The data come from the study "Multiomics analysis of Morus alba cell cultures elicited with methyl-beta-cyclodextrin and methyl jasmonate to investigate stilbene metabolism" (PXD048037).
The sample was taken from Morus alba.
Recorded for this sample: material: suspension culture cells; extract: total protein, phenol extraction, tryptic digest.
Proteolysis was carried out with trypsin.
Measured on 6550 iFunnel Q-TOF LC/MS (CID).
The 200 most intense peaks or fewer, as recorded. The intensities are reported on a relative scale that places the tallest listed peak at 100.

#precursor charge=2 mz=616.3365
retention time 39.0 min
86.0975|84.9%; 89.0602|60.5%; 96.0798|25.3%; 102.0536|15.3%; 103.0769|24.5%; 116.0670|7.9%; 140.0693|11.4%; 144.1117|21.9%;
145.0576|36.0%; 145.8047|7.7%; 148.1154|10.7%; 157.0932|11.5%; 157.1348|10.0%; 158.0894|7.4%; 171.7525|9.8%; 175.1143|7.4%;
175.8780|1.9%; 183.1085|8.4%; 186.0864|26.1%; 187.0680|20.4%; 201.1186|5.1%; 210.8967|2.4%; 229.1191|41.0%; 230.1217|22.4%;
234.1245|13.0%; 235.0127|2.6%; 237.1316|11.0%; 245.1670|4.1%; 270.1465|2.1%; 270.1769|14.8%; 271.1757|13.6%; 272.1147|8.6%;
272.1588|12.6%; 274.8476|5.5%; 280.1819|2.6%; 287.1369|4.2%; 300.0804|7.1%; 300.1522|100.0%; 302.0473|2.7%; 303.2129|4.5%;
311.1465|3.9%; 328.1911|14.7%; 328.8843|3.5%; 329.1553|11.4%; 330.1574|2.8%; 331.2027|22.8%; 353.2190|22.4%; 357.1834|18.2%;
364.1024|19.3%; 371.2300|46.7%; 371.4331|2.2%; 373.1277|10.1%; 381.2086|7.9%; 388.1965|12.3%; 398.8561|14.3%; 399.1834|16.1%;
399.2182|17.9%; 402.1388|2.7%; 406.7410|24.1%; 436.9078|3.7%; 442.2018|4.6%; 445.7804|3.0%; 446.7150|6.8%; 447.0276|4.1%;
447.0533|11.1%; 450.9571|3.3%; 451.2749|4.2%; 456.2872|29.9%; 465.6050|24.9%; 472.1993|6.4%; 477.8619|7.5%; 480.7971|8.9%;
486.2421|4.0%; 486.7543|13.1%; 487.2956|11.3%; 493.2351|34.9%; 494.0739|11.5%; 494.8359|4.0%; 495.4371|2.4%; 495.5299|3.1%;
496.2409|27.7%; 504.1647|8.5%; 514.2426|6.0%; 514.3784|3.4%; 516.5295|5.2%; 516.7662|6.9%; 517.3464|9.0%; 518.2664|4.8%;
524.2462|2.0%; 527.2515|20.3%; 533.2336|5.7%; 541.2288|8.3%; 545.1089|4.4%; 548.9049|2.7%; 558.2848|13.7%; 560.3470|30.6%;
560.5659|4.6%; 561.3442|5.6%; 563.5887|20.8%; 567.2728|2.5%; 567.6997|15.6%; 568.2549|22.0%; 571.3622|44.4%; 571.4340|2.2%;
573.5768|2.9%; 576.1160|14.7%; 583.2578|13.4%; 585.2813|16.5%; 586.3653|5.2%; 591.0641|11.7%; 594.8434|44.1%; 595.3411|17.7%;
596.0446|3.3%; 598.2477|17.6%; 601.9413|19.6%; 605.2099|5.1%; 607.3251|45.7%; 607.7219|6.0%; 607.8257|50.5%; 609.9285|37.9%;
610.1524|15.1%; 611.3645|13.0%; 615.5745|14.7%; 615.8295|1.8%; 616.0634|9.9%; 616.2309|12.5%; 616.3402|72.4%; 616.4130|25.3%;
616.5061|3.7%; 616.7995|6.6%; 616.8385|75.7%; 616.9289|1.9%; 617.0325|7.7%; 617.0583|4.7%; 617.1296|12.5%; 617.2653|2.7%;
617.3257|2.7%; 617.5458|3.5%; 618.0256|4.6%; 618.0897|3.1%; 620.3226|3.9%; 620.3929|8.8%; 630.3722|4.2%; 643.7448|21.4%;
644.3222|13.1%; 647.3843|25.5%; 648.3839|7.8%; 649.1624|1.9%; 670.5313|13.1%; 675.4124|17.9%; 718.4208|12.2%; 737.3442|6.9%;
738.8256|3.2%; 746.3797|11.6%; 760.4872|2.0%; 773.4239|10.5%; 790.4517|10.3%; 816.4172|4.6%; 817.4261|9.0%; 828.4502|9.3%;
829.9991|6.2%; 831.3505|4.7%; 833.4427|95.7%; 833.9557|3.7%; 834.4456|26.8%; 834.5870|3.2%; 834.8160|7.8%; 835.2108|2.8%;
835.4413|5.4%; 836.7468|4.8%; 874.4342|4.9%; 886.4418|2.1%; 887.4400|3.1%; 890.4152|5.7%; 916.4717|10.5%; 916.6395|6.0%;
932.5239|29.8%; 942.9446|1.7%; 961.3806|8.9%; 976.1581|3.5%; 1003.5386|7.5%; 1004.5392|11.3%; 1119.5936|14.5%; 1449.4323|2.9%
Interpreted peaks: 175.1143 is y1 +R | 560.3470 is y4 +TIK(+43.01) | 647.3843 is y5 +S | 718.4208 is y6 +A | 833.4427 is y7 +D | 932.5239 is y8 +V | 1003.5386 is y9 +A | 229.1191 is b2 +ID | 300.1522 is b3 +A | 399.2182 is b4 +V | 514.2426 is b5 +D | 585.2813 is b6 +A | 886.4418 is b9 +STI | 158.0894 is y1-NH3 | 816.4172 is y7-NH3 | 381.2086 is b4-H2O | 496.2409 is b5-H2O | 567.2728 is b6-H2O | 201.1186 is a2 | 272.1588 is a3 | 607.3251 is precursor-H2O^2 | 607.8257 is precursor-NH3^2 | 86.0975 is immonium L/I | 648.3839 is y5 isotope | 834.4456 is y7 isotope
Interpretation: IDAVDASTIK(+43.01)R - 0.90
Modified residues: carbamylation on K10 | Precursor mass error: +1.3 ppm | Intensity explained: 27% | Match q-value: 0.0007 | Order not fixed by the main ion series: I1-D2, T8-I9